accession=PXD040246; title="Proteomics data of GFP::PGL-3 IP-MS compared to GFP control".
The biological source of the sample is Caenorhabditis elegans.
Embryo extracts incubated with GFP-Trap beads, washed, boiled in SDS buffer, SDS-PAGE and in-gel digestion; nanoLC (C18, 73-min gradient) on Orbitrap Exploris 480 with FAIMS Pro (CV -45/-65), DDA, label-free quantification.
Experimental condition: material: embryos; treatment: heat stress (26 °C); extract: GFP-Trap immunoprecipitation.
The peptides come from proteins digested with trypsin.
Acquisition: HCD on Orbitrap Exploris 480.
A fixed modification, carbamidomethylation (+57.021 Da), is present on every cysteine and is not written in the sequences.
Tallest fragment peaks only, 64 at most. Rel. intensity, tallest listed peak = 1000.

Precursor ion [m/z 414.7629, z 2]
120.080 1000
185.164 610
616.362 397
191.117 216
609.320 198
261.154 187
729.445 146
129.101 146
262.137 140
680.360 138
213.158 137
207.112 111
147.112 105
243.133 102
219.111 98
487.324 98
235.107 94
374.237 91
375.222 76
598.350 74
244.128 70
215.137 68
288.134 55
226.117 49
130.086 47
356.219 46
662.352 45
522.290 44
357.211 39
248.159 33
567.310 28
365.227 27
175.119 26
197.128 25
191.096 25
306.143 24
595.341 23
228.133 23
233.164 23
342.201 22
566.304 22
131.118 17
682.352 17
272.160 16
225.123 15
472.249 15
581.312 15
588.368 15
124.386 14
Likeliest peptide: VIELLNK
Confidence: low
Other candidates: VLELINK (low); VIELINK (very low)
Leucine and isoleucine cannot be told apart here.
Assigned peaks (first sequence):
m/z 129.101: y(1)-H2O
m/z 130.086: y(1)-NH3
m/z 147.112: y(1)
m/z 185.164: a(2)
m/z 213.158: b(2)
m/z 215.137: int. IE-CO
m/z 225.123: int. IE-H2O
m/z 228.133: int. LN
m/z 243.133: int. IE
m/z 244.128: y(2)-NH3
m/z 261.154: y(2)
m/z 342.201: b(3)
m/z 356.219: y(6)-H2O++
m/z 357.211: y(3)-NH3
m/z 365.227: y(6)++
m/z 374.237: y(3)
m/z 487.324: y(4)
m/z 598.350: y(5)-H2O
m/z 616.362: y(5)
m/z 729.445: y(6)